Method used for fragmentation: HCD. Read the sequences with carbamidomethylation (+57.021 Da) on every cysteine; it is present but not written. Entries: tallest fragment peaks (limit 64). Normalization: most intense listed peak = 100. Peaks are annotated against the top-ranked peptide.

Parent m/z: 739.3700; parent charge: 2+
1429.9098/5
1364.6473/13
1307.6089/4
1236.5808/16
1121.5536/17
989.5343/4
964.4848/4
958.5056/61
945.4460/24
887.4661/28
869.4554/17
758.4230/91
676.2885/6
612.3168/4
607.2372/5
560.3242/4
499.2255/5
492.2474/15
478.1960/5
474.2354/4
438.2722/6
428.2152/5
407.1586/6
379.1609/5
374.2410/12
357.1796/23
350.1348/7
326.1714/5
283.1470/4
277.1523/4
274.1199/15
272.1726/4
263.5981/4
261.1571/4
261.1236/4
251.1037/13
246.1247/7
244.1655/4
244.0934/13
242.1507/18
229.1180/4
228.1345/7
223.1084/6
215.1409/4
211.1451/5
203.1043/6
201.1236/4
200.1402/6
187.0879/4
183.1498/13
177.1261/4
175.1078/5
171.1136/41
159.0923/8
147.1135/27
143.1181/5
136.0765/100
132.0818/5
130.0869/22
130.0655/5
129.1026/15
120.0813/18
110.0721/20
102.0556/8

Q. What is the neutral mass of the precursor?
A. The expression (m/z − 1.00728) × 2 evaluates to 1476.725 Da.

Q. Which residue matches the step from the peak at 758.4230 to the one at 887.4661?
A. A difference of 129.0431 is observed; it matches glutamate (E), residue mass 129.0426.

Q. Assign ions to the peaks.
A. imm. Y 136.0765, y6 758.4230, y8 958.5056, b2 171.1136, y7 887.4661, y1 147.1135, b4 357.1796, y1-NH3 130.0869, b3 242.1507, y9 1121.5536, y7-H2O 869.4554, y10 1236.5808, y1-H2O 129.1026, int GAD 244.0934, y12 1364.6473, y3 374.2410, imm. W 159.0923, imm. E 102.0556, int NL 228.1345, int ADY 350.1348, int NL-CO 200.1402, int GADY 407.1586, a2 143.1181, y4 560.3242, int PTWNL 612.3168

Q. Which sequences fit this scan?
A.
1. LGADYAEPTWNLK: 0.99

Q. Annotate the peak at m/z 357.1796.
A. m/z 357.1796 corresponds to b4, i.e. the first 4 residues (LGAD), charge 1+.

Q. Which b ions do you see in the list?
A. b2, b3 and b4.

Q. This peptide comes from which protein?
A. Aminopeptidase N (ANPEP, P15144), residues 420 to 432.

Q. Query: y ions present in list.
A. y1, y3, y4, y6, y7, y8, y9, y10 and y12.